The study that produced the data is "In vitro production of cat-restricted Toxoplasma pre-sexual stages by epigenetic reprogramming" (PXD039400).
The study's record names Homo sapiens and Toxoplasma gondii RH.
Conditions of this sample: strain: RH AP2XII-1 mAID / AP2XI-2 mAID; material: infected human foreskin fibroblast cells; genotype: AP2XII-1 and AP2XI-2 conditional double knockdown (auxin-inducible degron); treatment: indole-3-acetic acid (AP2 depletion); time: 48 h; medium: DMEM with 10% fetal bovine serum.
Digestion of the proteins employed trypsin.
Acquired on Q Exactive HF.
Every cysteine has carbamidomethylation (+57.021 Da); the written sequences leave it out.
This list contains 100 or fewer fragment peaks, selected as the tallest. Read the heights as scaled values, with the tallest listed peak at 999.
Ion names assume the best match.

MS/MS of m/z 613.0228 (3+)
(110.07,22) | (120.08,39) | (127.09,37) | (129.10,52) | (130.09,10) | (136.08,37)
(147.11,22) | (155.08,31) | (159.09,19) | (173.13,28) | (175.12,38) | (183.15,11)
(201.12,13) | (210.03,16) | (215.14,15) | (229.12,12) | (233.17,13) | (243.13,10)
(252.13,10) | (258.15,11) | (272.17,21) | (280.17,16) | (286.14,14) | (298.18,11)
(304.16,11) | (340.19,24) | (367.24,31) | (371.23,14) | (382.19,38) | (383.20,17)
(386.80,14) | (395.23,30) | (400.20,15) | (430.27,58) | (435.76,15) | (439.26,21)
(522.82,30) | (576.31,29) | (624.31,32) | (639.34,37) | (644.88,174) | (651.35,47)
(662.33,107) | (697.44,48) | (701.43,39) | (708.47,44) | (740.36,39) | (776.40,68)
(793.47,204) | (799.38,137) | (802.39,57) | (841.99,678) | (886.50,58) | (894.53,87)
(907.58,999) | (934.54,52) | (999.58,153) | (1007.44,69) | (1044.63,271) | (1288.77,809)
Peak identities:
175.12 y1 +R
272.17 y2 +P
697.44 y7
907.58 y9 +PL
1044.63 y10 +H
522.82 y10++
1288.77 y12 +PF
644.88 y12++
701.43 y13++ +L
793.47 y15++ +PS
841.99 y16++ +P
155.08 b2 +GP
252.13 b3 +P
127.09 a2
173.13 int(SL-CO)
201.12 int(SL)
280.17 int(PSL-H2O)
298.18 int(PSL)
382.19 int(PFH)
395.23 int(PPSL)
110.07 imm H
120.08 imm F
Shortlist:
1. GPPPSLPFHPLAAGILPR (99%)
PTMs: none | Theoretical neutral mass: 1836.0410 Da | Precursor error: +3.0 ppm | Backbone bonds with an ion: 9 of 17 | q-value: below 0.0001 | Source protein: WD domain, G-beta repeat-containing protein (BN1205_068880, B9Q8D6) | Measured neutral mass: 1836.047 Da